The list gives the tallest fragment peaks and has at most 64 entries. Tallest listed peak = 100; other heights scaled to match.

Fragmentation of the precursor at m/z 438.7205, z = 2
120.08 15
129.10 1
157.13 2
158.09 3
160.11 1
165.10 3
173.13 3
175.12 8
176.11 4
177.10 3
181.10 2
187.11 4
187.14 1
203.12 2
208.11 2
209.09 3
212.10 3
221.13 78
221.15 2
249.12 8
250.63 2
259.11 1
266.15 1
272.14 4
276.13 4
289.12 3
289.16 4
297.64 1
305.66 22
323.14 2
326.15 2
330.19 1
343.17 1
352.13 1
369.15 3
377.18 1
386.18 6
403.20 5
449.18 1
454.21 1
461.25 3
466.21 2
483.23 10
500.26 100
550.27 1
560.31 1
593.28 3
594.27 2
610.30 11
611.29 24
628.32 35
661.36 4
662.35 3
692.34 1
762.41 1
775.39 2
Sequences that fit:
1. TFQPNNR, 0.99
Mods: none
Matched intensity: 75%
Backbone bonds with an ion: 6 of 6
Protein: Large ribosomal subunit protein bL34 (rpmH, P9WH93)
Position in protein: 7-13
Protein's organism: Mycobacterium tuberculosis
Precursor neutral mass: 875.426 Da
Stretches of unproven order: none
Labelled peaks: 500.26: y4, 221.13: a2, 628.32: y5, 611.29: y5-NH3, 120.08: imm. F, 483.23: y4-NH3, 249.12: b2, 175.12: y1, 386.18: y3-NH3, 403.20: y3, 276.13: int. FQ, 289.16: y2, 272.14: y2-NH3, 212.10: int. PN, 158.09: y1-NH3, 775.39: y6, 326.15: int. PNN, 250.63: y4++, 454.21: int. QPNN, 377.18: b3

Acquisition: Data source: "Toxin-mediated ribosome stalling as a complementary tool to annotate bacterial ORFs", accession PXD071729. The sample was prepared from Mycobacterium tuberculosis H37Rv. enzyme=trypsin. Spectra were acquired on Orbitrap Eclipse.